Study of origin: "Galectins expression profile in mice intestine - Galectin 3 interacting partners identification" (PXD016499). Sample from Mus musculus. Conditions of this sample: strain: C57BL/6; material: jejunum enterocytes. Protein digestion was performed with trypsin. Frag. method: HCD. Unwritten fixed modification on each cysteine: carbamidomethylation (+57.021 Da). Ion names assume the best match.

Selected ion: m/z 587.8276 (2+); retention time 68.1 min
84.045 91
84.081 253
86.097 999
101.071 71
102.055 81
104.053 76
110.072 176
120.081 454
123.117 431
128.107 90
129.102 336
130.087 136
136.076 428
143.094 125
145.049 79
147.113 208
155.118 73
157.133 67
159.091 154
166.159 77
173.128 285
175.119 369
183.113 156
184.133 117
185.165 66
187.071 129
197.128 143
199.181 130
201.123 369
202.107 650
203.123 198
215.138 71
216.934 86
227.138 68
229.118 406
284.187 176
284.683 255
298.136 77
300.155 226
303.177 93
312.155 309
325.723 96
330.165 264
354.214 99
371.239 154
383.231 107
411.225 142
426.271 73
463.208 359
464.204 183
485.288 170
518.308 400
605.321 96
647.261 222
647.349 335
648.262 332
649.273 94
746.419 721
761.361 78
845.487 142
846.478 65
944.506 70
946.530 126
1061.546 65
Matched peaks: imm(E-H2O) (84.045), imm(L/I) (86.097), imm(E) (102.055), imm(F) (120.081), y1 (175.119), internal PV (197.128), a2 (201.123), b2 (229.118), b3-H2O (312.155), b3 (330.165), y3-NH3 (354.214), y3 (371.239), b4-H2O (411.225), y4 (518.308), y5 (647.349), y6 (746.419), y7 (845.487), y8 (946.530)
Best candidate: LDTVVEFPVR
Conf.: near certain
Also possible: none found
Modified residues: none | Precursor mass error: +1.1 ppm | Matched intensity: 43% | Neutral mass: 1173.641 Da | Order not fixed by the main ion series: L1-D2, P8-V9